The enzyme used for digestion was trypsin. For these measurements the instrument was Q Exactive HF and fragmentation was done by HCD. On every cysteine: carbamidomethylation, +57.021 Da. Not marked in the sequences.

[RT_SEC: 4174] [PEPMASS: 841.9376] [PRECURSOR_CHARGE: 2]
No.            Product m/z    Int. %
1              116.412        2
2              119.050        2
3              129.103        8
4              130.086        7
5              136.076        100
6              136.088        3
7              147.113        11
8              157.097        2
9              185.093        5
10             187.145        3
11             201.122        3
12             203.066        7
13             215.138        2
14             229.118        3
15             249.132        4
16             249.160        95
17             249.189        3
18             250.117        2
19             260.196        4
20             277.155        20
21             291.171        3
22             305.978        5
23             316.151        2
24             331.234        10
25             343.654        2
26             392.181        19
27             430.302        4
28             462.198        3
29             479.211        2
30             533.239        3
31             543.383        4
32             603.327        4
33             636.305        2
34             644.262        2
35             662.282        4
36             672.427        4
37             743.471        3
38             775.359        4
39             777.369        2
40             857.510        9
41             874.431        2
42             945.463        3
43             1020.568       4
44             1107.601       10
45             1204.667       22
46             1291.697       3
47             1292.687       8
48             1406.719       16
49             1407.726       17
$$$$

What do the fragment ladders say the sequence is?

The precursor ion at m/z 841.9376 carries charge 2+, so its neutral mass is 1681.861 Da.

Reading from the C-terminal end, the y series starts at water plus a proton (19.018):
y1 147.113: +128.095 = K
y2 260.196: +113.083 = L/I
y3 331.234: +71.038 = A
y4 430.302: +99.068 = V
y5 543.383: +113.081 = L/I
y6 672.427: +129.044 = E
y7 743.471: +71.044 = A
y8 857.510: +114.039 = N
y9 1020.568: +163.058 = Y
y10 1107.601: +87.033 = S
y11 1204.667: +97.066 = P
y12 1291.697: +87.030 = S
y13 1406.719: +115.022 = D
MH+ - last y ion: 276.15 = a gap consistent with L/I + Y

b ions read from the N-terminal end; the starting point is a proton (1.007):
b2 277.155: +276.148 = a gap consistent with L/I + Y
b3 392.181: +115.026 = D
b4 479.211: +87.030 = S

These singly charged ions give only part of the sequence: [276.148]DSPSYNAELVALK. L = Leu or Ile.

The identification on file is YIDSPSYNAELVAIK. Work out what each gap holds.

- YI: calculated 276.147, observed 276.148
Calculated mass 1681.856 Da; observed 1681.861 Da.

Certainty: 99%
Identified fragments:
129.103  y1-H2O
130.086  y1-NH3
136.076  imm(Y)
147.113  y1
157.097  internal SP-CO
185.093  internal SP
201.122  internal ID-CO
203.066  internal DS
229.118  internal ID
249.160  a2
260.196  y2
277.155  b2
316.151  internal IDS
331.234  y3
392.181  b3
430.302  y4
462.198  internal PSYN
479.211  b4
533.239  internal PSYNA
543.383  y5
662.282  internal PSYNAE
672.427  y6
743.471  y7
857.510  y8
1020.568  y9
1107.601  y10
1204.667  y11
1291.697  y12
1406.719  y13
1407.726  y13 M+1